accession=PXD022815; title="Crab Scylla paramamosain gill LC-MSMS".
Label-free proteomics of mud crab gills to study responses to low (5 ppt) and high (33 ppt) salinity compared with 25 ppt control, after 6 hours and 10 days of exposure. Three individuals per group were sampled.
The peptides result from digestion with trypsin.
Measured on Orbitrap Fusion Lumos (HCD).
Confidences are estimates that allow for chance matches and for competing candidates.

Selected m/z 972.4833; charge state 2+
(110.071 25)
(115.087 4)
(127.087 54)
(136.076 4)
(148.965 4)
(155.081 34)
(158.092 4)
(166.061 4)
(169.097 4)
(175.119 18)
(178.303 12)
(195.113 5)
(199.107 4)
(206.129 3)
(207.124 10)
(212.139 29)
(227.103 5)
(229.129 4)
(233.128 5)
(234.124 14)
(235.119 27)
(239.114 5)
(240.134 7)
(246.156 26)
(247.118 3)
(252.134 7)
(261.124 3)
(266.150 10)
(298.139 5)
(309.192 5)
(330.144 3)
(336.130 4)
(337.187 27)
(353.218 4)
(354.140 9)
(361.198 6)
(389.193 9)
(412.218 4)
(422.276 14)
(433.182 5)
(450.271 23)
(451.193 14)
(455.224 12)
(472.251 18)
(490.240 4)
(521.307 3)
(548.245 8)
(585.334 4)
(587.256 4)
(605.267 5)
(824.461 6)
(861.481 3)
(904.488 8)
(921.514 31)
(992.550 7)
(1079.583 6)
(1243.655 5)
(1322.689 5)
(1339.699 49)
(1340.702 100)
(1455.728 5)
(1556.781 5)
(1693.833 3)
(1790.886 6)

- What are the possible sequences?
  {"GPPHTDPYSAPPAALPEAR": 0.99}

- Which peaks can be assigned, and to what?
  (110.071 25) imm. H
(115.087 4) ?
(127.087 54) a2
(136.076 4) imm. Y
(148.965 4) ?
(155.081 34) b2
(158.092 4) y1-17
(166.061 4) ?
(169.097 4) int AP
(175.119 18) y1
(178.303 12) ?
(195.113 5) int PP
(199.107 4) int PE-28
(206.129 3) ?
(207.124 10) int PH-28
(212.139 29) ?
(227.103 5) int PE
(229.129 4) y2-17
(233.128 5) int PY-28
(234.124 14) b3-18
(235.119 27) int PH
(239.114 5) int HT
(240.134 7) int PAA
(246.156 26) y2
(247.118 3) ?
(252.134 7) b3
(261.124 3) int PY
(266.150 10) int APP
(298.139 5) int PEA
(309.192 5) ?
(330.144 3) ?
(336.130 4) int HTD-18
(337.187 27) int APPA
(353.218 4) int PAAL
(354.140 9) int HTD
(361.198 6) a4
(389.193 9) b4
(412.218 4) ?
(422.276 14) ?
(433.182 5) ?
(450.271 23) int PPAAL
(451.193 14) int PHTD
(455.224 12) y4-17
(472.251 18) y4
(490.240 4) b5
(521.307 3) ?
(548.245 8) int PPHTD
(585.334 4) y5
(587.256 4) b6-18
(605.267 5) b6
(824.461 6) y8
(861.481 3) ?
(904.488 8) y9-17
(921.514 31) y9
(992.550 7) y10
(1079.583 6) y11
(1243.655 5) ?
(1322.689 5) ?
(1339.699 49) y13
(1340.702 100) ?
(1455.728 5) ?
(1556.781 5) ?
(1693.833 3) ?
(1790.886 6) ?

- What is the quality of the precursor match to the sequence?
  Theoretical m/z 972.4841; mass error -0.9 ppm.

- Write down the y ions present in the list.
  y1, y2, y4, y5, y8, y9, y10, y11 and y13.

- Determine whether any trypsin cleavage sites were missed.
  None.

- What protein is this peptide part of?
  C-type lectin domain-containing protein (O3P69_020088, A0AAW0TJV0), residues 254 to 272; the same sequence is also encoded elsewhere (other genes: 1).